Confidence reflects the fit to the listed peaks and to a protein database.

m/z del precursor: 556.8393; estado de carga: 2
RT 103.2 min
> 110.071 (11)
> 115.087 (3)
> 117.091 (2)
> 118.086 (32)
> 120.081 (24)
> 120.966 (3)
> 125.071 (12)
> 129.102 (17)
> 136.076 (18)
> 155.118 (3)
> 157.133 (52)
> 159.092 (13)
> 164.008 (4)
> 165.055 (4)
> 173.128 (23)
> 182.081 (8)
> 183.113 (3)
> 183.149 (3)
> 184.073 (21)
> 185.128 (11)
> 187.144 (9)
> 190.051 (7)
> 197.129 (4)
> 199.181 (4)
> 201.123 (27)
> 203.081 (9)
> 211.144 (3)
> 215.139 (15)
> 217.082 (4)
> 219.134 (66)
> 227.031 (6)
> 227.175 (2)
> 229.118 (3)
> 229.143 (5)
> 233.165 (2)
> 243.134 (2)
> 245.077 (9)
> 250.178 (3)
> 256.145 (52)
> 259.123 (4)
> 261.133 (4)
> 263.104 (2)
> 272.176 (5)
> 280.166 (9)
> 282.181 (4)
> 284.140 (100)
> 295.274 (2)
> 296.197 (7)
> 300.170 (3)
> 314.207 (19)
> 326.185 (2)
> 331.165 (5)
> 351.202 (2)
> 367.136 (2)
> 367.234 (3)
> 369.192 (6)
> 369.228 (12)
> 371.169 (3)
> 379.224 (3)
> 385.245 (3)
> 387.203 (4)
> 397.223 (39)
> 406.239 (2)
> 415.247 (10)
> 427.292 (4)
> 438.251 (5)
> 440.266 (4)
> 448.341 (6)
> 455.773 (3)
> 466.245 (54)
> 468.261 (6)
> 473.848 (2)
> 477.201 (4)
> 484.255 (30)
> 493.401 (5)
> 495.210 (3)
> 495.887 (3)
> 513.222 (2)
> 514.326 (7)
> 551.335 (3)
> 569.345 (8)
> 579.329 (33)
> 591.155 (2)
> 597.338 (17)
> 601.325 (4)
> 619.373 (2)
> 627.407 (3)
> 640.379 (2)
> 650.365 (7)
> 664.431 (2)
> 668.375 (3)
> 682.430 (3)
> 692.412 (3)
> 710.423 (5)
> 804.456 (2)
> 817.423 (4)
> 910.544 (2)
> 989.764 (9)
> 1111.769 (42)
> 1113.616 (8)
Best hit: PWISILTVAL
How sure: medium, 65%
Other candidates: ALPWISILTV, very low, 20%; other, very low, 15%
Observed mass: 1111.664 Da
Assignments (first sequence): 284.14 = b2, 466.25 = b4-H2O, 256.15 = a2, 397.22 = b3, 579.33 = b5-H2O, 484.26 = b4, 314.21 = int. ISI, 597.34 = b5, 159.09 = imm. W, 369.23 = a3, 185.13 = y2-H2O, 569.35 = a5, 296.20 = int. ISI-H2O, 369.19 = int. WIS-H2O, 710.42 = b6, 387.20 = int. WIS, 427.29 = int. ISIL, 682.43 = a6, 385.25 = y4-H2O, 692.41 = b6-H2O, 910.54 = b8

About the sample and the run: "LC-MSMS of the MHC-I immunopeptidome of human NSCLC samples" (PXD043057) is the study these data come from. Source species: Homo sapiens. Conditions of this sample: material: lung tumor tissue; clinical group: non-small cell lung carcinoma; extract: MHC class I immunoprecipitation (W6/32), eluted peptides. Was there a digestion step? No, the peptides were measured without protease treatment. Instrument | orbitrap.